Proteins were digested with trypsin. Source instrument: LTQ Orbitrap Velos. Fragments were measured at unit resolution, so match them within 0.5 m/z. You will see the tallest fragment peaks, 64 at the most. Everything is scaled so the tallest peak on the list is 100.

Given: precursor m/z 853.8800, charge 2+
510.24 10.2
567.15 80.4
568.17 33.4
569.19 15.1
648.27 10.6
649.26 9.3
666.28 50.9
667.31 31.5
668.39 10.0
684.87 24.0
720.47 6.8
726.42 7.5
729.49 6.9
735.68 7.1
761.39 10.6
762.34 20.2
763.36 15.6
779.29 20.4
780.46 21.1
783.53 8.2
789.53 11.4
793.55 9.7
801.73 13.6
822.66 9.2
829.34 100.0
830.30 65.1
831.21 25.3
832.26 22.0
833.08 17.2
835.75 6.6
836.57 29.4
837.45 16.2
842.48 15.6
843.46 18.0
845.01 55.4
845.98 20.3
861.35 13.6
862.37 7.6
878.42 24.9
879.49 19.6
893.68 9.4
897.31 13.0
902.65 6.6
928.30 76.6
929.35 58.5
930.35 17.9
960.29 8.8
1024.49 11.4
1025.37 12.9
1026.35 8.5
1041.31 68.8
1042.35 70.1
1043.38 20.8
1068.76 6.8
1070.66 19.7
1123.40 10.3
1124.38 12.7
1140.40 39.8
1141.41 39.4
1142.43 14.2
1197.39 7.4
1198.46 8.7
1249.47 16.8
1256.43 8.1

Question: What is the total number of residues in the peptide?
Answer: The peptide has 15 residues.

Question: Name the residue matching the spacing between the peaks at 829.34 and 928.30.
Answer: Between the peaks lies a gap of 98.96, matching valine (V), for which the residue mass is 99.07.

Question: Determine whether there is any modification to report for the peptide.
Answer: Yes. The peptide carries the following: methylthio (MMTS) blocking on C12.

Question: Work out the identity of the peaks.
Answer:
- y4, 510.24
- y7, 829.34
- y8, 928.30
- y9, 1041.31
- y10, 1140.40
- b7, 779.29
- b8, 878.42
- b11, 1197.39
- b7-H2O, 761.39
- b7-NH3, 762.34
- b8-NH3, 861.35
- y5 or b5, 567.15
- b6-H2O or y6-H2O, 648.27
- y6 or b6, 666.28
- b9-NH3 or y9-NH3, 1024.49
- b10-NH3 or y10-NH3, 1123.40
- precursor-H2O²⁺, 845.01
- y7+i, 830.30
- b8-NH3+i, 862.37

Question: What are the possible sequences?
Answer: YSNSDVIVYVGC(mmts)GER
Confidence: 99%

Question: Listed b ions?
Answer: b7, b8 and b11.

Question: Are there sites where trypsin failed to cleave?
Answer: No site was missed.

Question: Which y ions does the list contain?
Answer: y4, y7, y8, y9 and y10.

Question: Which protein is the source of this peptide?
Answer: H(+)-transporting two-sector ATPase (BEMITA_LOCUS5274, A0A7S5HGG1), residues 263 to 277.